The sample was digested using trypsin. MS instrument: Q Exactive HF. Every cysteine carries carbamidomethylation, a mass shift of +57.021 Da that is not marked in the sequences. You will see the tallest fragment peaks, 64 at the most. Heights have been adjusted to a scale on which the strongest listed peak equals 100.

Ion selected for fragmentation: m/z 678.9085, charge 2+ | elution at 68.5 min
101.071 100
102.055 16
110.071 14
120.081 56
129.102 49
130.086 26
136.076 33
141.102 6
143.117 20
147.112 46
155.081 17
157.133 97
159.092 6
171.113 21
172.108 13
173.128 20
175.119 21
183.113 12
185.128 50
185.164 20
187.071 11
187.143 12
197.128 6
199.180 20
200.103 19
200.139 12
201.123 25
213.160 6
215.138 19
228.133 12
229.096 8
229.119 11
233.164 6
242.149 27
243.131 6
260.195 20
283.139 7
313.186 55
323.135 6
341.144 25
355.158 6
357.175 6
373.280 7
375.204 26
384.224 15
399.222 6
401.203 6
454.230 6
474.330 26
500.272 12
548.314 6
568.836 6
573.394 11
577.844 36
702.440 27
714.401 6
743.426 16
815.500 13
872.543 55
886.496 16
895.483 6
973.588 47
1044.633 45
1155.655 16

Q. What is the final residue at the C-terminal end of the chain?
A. It is lysine (K).

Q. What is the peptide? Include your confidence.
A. {"ALQATGLEVTLIK": 0.99}

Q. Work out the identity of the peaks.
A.
| m/z | ion |
|---|---|
| 101.07 | immonium Q |
| 102.06 | immonium E |
| 129.10 | y1-18 |
| 130.09 | y1-17 |
| 143.12 | internal GL-28 |
| 147.11 | y1 |
| 157.13 | a2 |
| 171.11 | internal GL |
| 172.11 | internal QA-28 |
| 173.13 | internal VT-28 |
| 183.11 | internal VT-18 |
| 185.13 | b2 |
| 187.14 | internal TL-28 |
| 197.13 | internal TL-18 |
| 200.10 | internal QA |
| 201.12 | internal VT |
| 215.14 | internal TL |
| 229.12 | internal EV |
| 242.15 | internal LQ |
| 243.13 | internal LE |
| 260.20 | y2 |
| 313.19 | b3 |
| 373.28 | y3 |
| 384.22 | b4 |
| 399.22 | internal GLEV |
| 401.20 | internal TGLE |
| 474.33 | y4 |
| 573.39 | y5 |
| 577.84 | y11-18(2+) |
| 702.44 | y6 |
| 872.54 | y8 |
| 973.59 | y9 |
| 1044.63 | y10 |
| 1155.66 | y11-17 |

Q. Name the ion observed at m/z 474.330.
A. The peak at m/z 474.330 is the ion y4, which here means the last 4 residues (TLIK), charge 1+.